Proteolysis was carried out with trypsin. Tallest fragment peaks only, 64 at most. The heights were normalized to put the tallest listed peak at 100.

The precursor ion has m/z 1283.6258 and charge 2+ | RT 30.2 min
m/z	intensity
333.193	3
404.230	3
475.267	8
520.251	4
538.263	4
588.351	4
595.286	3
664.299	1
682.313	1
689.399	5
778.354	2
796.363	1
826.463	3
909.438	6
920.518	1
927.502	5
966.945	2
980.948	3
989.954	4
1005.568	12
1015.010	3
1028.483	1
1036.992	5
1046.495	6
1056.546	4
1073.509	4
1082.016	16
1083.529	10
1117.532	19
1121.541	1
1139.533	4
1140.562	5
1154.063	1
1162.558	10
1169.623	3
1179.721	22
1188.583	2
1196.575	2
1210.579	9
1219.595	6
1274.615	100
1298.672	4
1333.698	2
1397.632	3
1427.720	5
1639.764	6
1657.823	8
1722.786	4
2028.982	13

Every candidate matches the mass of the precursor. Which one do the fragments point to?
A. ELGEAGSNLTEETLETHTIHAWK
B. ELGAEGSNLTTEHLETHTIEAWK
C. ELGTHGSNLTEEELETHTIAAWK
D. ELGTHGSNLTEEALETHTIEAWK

Final answer: C, ELGTHGSNLTEEELETHTIAAWK. Count the b and y ions that match: 6 for A, 7 for B, 29 for C and 18 for D.

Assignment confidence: 99%
Explained peaks:
ion	m/z
y2+	333.193
y3+	404.230
y4+	475.267
y5+	588.351
y6+	689.399
y7+	826.463
y8+	927.502
y9+	1056.546
y10+	1169.623
y11+	1298.672
y12+	1427.720
y14+	1657.823
y18+	2028.982
y18++	1015.010
y19++	1083.529
y21++	1162.558
b5+	538.263
b6+	595.286
b7+	682.313
b8+	796.363
b9+	909.438
b11+	1139.533
b13+	1397.632
b15+	1639.764
b18++	989.954
b19++	1046.495
b20++	1082.016
b21++	1117.532
b22++	1210.579
y21-NH3++	1154.063
b5-H2O+	520.251
b7-H2O+	664.299
b8-H2O+	778.354
b11-H2O+	1121.541
b16-H2O+	1722.786
b18-H2O++	980.948
b20-NH3++	1073.509
precursor-H2O++	1274.615